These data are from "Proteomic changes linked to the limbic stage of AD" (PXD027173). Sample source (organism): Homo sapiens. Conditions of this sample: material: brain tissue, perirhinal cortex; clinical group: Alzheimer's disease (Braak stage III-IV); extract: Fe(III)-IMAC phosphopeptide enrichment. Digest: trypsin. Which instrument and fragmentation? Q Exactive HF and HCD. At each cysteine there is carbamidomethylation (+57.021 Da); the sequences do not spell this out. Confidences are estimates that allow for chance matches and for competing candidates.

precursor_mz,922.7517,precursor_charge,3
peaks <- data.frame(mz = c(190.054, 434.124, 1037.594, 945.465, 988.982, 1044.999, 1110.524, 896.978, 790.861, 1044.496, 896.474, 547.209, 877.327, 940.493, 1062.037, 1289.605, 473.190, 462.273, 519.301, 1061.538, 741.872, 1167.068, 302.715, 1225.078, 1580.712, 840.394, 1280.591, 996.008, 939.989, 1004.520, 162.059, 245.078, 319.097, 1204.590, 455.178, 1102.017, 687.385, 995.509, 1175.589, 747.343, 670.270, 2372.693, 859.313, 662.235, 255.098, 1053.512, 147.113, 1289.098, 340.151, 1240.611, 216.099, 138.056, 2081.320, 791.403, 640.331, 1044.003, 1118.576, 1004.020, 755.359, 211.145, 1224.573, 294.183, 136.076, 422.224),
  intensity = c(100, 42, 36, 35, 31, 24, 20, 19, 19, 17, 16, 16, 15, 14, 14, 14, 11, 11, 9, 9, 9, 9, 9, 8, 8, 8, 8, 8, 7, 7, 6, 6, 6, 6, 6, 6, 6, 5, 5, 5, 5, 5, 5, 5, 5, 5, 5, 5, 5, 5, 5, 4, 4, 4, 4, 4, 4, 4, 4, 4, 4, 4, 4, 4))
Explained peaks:
147.11 → y1
162.06 → a1
190.05 → b1
211.15 → int. PL
216.10 → int. QS
245.08 → int. ED
255.10 → b2-CH4SO
294.18 → y2
319.10 → b2
434.12 → b3
462.27 → y4
473.19 → int. EDLD
519.30 → y9^2+
547.21 → b4
662.24 → b5
687.39 → y6
741.87 → y14-H3PO4^2+
747.34 → y13^2+
790.86 → y14^2+
791.40 → y15-H3PO4^2+
840.39 → y15^2+
859.31 → b7-H2O
877.33 → b7
896.47 → y17-H3PO4^2+
896.98 → y17-H3PO4^2+ isotope
939.99 → y18-H3PO4^2+
940.49 → y18-H3PO4^2+ isotope
945.47 → y17^2+
988.98 → y18^2+
1004.02 → y19-H3PO4^2+
1004.52 → y19-H3PO4^2+ isotope
1037.59 → y9
1044.00 → y19-H2O^2+
1044.50 → y19-NH3^2+
1045.00 → y19-NH3^2+ isotope
1061.54 → y20-H3PO4^2+
1062.04 → y20-H3PO4^2+ isotope
1102.02 → y20-NH3^2+
1110.52 → y20^2+
1167.07 → y21^2+
1175.59 → y22-H3PO4^2+
1204.59 → y10
1224.57 → y22^2+
1225.08 → y22^2+ isotope
1280.59 → y23-NH3^2+
1289.10 → y23^2+
1289.61 → y23^2+ isotope
1580.71 → y14
Peptide call: [+42.0106]-M[+15.9949]EDLDQSPLVSSSDS[+79.9663]PPRPQPAFK
Estimated confidence: 0.95
Runners-up: none in contention
Mods: acetylation on the N-terminus, oxidation on M1 and phosphorylation on S15 | Theoretical neutral mass: 2765.2255 Da | Mass error: +2.8 ppm | Bonds covered: 16 of 23 | Source protein: Reticulon-4 (RTN4, Q9NQC3) | Precursor neutral mass: 2765.233 Da